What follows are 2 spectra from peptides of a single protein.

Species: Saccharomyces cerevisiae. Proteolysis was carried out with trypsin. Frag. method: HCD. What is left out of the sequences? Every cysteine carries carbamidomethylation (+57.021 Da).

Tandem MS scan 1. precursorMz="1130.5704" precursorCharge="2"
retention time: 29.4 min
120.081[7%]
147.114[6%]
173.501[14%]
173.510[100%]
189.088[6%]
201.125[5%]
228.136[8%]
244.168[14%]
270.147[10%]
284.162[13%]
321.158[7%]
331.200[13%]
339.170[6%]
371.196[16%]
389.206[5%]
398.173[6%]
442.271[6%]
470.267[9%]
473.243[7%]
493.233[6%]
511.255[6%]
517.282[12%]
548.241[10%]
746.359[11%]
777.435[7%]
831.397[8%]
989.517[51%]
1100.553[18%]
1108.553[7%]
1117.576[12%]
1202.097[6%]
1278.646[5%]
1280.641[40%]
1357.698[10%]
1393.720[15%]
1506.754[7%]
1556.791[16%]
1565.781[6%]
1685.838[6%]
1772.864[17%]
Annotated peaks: imm F 120.081 | y1 147.114 | b2 189.088 | int(SI) 201.125 | y2 244.168 | b3-H2O 284.162 | y3 331.200 | b4-H2O 371.196 | b4 389.206 | b5-H2O 470.267 | int(PDFI) 473.243 | int(SEYI) 493.233 | y4 517.282 | int(PDFIWS) 746.359 | y6 777.435 | y8 989.517 | y9-NH3 1100.553 | y9 1117.576 | y10 1280.641 | y11 1393.720 | y12 1556.791 | y13 1685.838 | y14 1772.864
First choice: TSISVSEYIYQPDFIWSPK
Conf.: 99%

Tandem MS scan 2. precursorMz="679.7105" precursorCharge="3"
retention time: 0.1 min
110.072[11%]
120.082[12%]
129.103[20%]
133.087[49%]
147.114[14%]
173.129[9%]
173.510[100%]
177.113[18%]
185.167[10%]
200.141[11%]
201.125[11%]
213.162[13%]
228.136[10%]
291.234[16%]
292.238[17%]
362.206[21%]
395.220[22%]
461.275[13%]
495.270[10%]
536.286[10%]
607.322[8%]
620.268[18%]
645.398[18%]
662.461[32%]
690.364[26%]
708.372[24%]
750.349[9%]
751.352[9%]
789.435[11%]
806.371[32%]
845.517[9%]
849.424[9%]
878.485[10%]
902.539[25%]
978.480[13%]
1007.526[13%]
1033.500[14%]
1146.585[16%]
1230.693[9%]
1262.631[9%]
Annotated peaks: imm H 110.072 | y1-H2O 129.103 | y1 147.114 | y3 362.206 | b8-H2O^2 395.220 | y4 461.275 | b5 536.286 | b6 607.322 | y6 645.398 | b7-H2O 690.364 | b7 708.372 | b8-H2O 789.435 | y8 845.517 | b9 878.485 | y9 902.539 | b10 1007.526
First choice: HLDVAATVAEQGSIALVSQK
Conf.: 99%

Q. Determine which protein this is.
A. Sulfite reductase [NADPH] flavoprotein component (MET10, P39692).

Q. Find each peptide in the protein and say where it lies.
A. TSISVSEYIYQPDFIWSPK (331-349), HLDVAATVAEQGSIALVSQK (450-469).

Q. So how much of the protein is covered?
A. 39/1035 residues (4%).